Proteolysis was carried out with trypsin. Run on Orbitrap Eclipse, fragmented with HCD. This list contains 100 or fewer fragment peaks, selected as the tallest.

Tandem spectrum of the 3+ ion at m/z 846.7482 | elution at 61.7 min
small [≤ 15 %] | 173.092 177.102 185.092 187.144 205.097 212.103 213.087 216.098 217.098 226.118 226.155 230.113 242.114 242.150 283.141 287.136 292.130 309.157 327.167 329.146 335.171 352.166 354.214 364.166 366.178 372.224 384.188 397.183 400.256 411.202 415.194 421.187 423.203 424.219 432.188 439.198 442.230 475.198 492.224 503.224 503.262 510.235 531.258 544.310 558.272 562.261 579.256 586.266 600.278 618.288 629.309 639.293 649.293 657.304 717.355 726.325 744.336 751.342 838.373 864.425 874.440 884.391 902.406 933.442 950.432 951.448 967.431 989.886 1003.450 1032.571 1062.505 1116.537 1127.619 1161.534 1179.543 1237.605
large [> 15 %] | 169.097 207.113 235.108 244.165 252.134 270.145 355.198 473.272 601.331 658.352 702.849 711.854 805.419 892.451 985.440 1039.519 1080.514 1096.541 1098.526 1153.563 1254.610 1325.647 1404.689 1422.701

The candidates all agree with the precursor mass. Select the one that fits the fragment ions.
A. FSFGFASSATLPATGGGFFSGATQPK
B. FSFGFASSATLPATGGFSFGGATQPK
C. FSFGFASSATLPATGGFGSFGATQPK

Pick B, FSFGFASSATLPATGGFSFGGATQPK. A count of matched b and y ions gives 20 for A, 23 for B and 21 for C.

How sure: 0.99
Fragment matches: 244.17 (y2+); 372.22 (y3+); 473.27 (y4+); 544.31 (y5+); 601.33 (y6+); 658.35 (y7+); 805.42 (y8+); 892.45 (y9+); 1039.52 (y10+); 1096.54 (y11+); 1153.56 (y12+); 1254.61 (y13+); 1325.65 (y14+); 1422.70 (y15+); 711.85 (y15++); 235.11 (b2+); 439.20 (b4+); 586.27 (b5+); 657.30 (b6+); 744.34 (b7+); 902.41 (b9+); 1003.45 (b10+); 1116.54 (b11+); 226.16 (y2-H2O+); 354.21 (y3-H2O+); 355.20 (y3-NH3+); 874.44 (y9-H2O+); 1404.69 (y15-H2O+); 702.85 (y15-H2O++); 217.10 (b2-H2O+); 364.17 (b3-H2O+); 421.19 (b4-H2O+); 639.29 (b6-H2O+); 726.33 (b7-H2O+); 884.39 (b9-H2O+); 985.44 (b10-H2O+); 1098.53 (b11-H2O+); 207.11 (a2+); 411.20 (a4+); 558.27 (a5+); 629.31 (a6+); 169.10 (int(PA)); 173.09 (int(AT)); 177.10 (int(FG-CO)); 205.10 (int(FG)); 212.10 (int(TQ-H2O)); 216.10 (int(TGG)); 226.12 (int(QP)); 230.11 (int(TQ)); 252.13 (int(PAT-H2O)); 270.15 (int(PAT)); 287.14 (int(ATGG)); 292.13 (int(SFG)); 309.16 (int(TQP-H2O)); 327.17 (int(TQP)); 352.17 (int(FGF)); 384.19 (int(PATGG)); 423.20 (int(FGFA)); 531.26 (int(PATGGF))